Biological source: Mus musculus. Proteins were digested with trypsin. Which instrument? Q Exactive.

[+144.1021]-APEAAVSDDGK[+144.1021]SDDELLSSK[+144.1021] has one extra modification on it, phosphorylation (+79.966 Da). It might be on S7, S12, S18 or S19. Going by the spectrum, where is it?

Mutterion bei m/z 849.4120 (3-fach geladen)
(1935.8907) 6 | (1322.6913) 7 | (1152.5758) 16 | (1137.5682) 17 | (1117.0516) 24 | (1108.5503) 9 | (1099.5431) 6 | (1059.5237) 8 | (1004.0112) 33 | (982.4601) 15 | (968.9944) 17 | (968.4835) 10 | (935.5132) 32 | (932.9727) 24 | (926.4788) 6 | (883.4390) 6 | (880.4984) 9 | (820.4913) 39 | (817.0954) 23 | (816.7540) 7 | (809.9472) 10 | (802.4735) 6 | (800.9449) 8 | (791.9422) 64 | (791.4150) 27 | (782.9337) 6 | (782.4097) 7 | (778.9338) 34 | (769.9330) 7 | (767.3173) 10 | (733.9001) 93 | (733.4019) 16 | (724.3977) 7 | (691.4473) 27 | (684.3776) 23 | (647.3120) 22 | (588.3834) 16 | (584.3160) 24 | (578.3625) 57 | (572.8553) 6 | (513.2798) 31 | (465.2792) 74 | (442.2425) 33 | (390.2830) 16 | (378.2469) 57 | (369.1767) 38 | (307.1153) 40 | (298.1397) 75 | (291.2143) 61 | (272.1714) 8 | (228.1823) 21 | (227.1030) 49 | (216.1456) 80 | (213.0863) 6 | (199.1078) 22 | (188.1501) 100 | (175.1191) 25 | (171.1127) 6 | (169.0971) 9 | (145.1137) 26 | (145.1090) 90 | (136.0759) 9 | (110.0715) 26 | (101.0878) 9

So it is S7: [+144.1021]-APEAAVS[+79.9663]DDGK[+144.1021]SDDELLSSK[+144.1021]. The ion evidence from y11(2+) at 733.9001, y12(2+) at 791.4150 and y9 at 1137.5682 matches a modified S7 and not a modification on S12. The ion evidence from y3 at 465.2792, y4 at 578.3625 and y11(2+) at 733.9001 matches a modified S7 and not a modification on S18. Compatible with y2 at 378.2469, y3 at 465.2792 and y11(2+) at 733.9001: S7. Not compatible: S19.

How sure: 0.99
Fragment matches:
145.11  cleaved tag
171.11  AV internal
188.15  a1
199.11  PE-CO internal
216.15  b1
227.10  PE internal
291.21  y1
298.14  PEA internal
369.18  PEAA internal
378.25  y2
442.24  b3
465.28  y3
513.28  b4
578.36  y4
584.32  b5
691.45  y5
733.90  y11(2+)
782.41  y12-H2O(2+)
791.42  y12(2+)
802.47  y6-H2O
816.75  parent-H3PO4(3+)
820.49  y6
883.44  y14-H3PO4(2+)
932.97  y15-H3PO4(2+)
935.51  y7
968.48  y16-H3PO4(2+)
982.46  b9-H3PO4
1004.01  y17-H3PO4(2+)
1117.05  y19-H3PO4(2+)
1137.57  y9